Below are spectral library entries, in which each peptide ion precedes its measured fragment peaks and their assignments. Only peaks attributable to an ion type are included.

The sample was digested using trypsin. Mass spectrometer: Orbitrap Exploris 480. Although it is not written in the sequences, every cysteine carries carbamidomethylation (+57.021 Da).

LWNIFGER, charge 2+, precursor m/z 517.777
120.081: 100 (F immonium)
175.119: 16 (y1)
508.251: 20 (y4)
621.337: 14 (y5)
735.378: 83 (y6)
921.458: 14 (y7)
Reliability: 0.99

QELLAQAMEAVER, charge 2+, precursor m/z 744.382
175.119: 10 (y1)
230.114: 9 (a2)
240.098: 10 (b2-H2O)
258.109: 19 (b2)
353.182: 11 (b3-H2O)
354.165: 13 (b3-NH3)
371.193: 20 (b3)
466.266: 6 (b4-H2O)
467.249: 7 (b4-NH3)
474.268: 11 (y4)
603.309: 7 (y5)
734.350: 17 (y6)
805.387: 45 (y7)
915.436: 8 (y8-H2O)
916.419: 12 (y8-NH3)
933.445: 53 (y8)
1004.483: 100 (y9)
1117.567: 55 (y10)
1230.651: 42 (y11)
Reliability: 0.99

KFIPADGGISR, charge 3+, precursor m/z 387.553
115.050: 4 (internal GG)
120.081: 4 (F immonium)
141.102: 8 (internal PA-CO)
143.118: 15 (internal GI-CO)
158.092: 8 (y1-NH3)
169.097: 7 (internal PA)
171.113: 4 (internal GI)
173.056: 4 (internal DG)
175.119: 24 (y1)
230.077: 4 (internal DGG)
245.125: 17 (y2-NH3)
258.160: 5 (b2-H2O)
262.151: 85 (y2)
276.171: 6 (b2)
284.124: 26 (internal PAD)
361.260: 8 (a3)
371.244: 27 (b3-H2O)
375.235: 37 (y3)
389.254: 100 (b3)
432.256: 38 (y4)
468.297: 6 (b4-H2O)
486.307: 33 (b4)
489.277: 91 (y5)
557.344: 31 (b5)
586.293: 29 (y6-H2O)
604.303: 65 (y6)
657.331: 19 (y7-H2O)
675.340: 22 (y7)
754.383: 12 (y8-H2O)
768.404: 12 (b8-H2O)
Reliability: 0.99